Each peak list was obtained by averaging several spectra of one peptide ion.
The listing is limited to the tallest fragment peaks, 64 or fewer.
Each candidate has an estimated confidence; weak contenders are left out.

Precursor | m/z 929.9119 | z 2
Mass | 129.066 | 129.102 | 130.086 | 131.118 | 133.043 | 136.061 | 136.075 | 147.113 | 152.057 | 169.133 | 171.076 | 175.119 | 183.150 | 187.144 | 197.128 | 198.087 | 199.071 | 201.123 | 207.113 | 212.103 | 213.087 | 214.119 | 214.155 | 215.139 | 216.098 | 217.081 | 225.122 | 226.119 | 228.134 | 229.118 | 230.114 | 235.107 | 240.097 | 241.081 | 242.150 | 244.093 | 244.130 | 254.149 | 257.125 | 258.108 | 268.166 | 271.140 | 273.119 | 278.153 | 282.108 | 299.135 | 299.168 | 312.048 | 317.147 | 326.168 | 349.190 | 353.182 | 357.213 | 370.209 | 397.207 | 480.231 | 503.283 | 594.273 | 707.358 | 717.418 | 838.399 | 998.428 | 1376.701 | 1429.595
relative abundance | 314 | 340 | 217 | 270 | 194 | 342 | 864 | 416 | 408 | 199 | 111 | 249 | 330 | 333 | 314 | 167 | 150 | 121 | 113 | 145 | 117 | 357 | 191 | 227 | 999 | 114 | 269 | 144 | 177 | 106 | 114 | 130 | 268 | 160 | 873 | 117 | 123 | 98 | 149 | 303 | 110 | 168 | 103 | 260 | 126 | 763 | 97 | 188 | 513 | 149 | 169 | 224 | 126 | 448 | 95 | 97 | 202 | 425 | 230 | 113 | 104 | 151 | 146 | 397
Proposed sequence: TNTIGSSEAC[+57.0215]MLGGMAMK, very strong, 99%
Molecular formula: C73H127N21O27S4
Matched intensity: 36%
Bonds covered: 11 of 17
Residues the ladder does not order: T1-N2, G5-A9
Annotated peaks: y1-H2O 129.102; y1-NH3 130.086; imm(C(cam)) 133.043; y1 147.113; b2-H2O 198.087; b2-NH3 199.071; b2 216.098; int(LGG) 228.134; y2 278.153; b3-H2O 299.135; b3 317.147; y3 349.190; y4 480.231; y6 594.273; y7 707.358; y8 838.399; y9 998.428; y14 1429.595

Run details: The sample derives from Escherichia coli. The fragments were produced by HCD.